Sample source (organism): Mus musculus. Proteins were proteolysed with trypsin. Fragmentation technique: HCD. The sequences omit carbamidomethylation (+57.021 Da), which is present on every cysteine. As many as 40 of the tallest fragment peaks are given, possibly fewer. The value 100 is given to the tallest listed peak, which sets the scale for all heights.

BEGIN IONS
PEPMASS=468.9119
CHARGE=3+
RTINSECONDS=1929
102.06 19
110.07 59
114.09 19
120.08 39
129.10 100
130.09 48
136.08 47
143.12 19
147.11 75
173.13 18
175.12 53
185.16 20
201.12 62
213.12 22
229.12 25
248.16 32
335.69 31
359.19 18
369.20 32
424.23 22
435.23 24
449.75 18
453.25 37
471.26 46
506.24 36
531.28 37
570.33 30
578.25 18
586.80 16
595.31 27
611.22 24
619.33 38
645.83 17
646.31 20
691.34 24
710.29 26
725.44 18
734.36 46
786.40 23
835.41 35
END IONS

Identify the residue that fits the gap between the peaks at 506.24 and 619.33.
Subtraction gives 113.09, which matches the residue mass of leucine or isoleucine (L/I) (113.08).

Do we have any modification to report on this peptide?
No, none to report.

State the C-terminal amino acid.
Lysine (K).

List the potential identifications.
KGPSTVTDLEETK
Certainty: 99%

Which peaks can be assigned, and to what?
* 102.06 = imm(E)
* 129.10 = y1-H2O
* 130.09 = y1-NH3
* 147.11 = y1
* 248.16 = y2
* 359.19 = y3-H2O
* 453.25 = b5-H2O
* 471.26 = b5
* 506.24 = y4
* 570.33 = b6
* 619.33 = y5
* 734.36 = y6
* 786.40 = b8
* 835.41 = y7

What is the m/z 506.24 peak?
Peak at m/z 506.24, assigned y4: the last 4 residues (EETK), charge 1+.